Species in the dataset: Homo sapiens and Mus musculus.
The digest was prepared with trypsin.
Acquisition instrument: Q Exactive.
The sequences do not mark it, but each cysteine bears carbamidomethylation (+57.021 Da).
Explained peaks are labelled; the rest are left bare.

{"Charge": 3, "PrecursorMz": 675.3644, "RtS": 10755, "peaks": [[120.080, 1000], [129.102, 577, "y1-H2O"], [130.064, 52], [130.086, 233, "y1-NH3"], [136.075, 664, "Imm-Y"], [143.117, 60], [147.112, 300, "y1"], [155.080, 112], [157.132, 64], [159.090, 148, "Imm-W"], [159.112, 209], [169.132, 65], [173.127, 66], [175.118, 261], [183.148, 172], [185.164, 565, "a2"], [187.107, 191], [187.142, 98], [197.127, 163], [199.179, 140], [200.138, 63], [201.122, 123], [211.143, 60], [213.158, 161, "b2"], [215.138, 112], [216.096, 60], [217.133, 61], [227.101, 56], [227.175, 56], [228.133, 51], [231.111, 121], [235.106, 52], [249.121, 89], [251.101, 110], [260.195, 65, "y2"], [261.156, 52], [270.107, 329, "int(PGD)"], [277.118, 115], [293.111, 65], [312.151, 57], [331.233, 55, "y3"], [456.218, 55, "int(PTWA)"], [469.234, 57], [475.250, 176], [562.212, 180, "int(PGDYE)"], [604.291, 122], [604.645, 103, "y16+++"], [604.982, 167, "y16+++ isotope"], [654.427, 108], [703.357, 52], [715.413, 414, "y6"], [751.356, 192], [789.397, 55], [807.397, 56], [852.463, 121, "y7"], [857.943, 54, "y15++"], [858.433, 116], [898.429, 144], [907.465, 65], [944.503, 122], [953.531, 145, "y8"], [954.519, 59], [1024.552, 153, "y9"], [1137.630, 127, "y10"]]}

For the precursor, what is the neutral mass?
2023.071 Da = 3 × (m/z − 1.00728).

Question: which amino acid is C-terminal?
Lysine, written K.

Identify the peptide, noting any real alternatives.
VLPGDYEILATHPTWALK [99%]